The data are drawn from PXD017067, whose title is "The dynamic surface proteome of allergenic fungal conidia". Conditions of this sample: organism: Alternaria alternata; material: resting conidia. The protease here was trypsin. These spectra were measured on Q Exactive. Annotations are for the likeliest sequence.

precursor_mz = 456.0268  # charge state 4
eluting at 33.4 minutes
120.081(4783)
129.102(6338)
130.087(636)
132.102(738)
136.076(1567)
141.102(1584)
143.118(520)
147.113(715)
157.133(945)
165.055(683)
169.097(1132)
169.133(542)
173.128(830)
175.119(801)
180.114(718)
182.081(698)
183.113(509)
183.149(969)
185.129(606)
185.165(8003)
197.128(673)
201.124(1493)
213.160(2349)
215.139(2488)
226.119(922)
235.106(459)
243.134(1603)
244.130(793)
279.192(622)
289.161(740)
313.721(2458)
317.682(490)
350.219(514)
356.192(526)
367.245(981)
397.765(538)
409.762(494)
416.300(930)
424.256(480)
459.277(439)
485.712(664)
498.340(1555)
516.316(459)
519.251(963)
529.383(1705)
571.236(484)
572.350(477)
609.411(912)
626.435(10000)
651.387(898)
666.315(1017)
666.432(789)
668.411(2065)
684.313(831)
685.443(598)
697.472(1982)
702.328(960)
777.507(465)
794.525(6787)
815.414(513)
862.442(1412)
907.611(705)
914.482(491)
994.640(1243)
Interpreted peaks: 129.102 y1-H2O, 130.087 y1-NH3, 141.102 internal PA-CO, 147.113 y1, 169.097 internal PA, 173.128 internal SL-CO, 183.113 internal SL-H2O, 185.165 a2, 201.124 internal SL, 213.160 b2, 215.139 internal LE-CO, 243.134 internal LE, 244.130 internal DK, 313.721 y5^2+, 367.245 internal PIR, 397.765 y7^2+, 416.300 y3, 529.383 y4, 609.411 y5-NH3, 626.435 y5, 697.472 y6, 794.525 y7, 907.611 y8, 914.482 b8, 994.640 y9
Match: IVLEEDKSLPAPIRIK - very strong
Formula: C83H145N21O24
Theoretical neutral mass: 1820.0771 Da
Intensity explained: 63%
Bond coverage: 9 of 15
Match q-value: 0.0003
Protein: asparagine--tRNA ligase (AA0117_g4834, A0A177DCI2)
Measured neutral mass: 1820.078 Da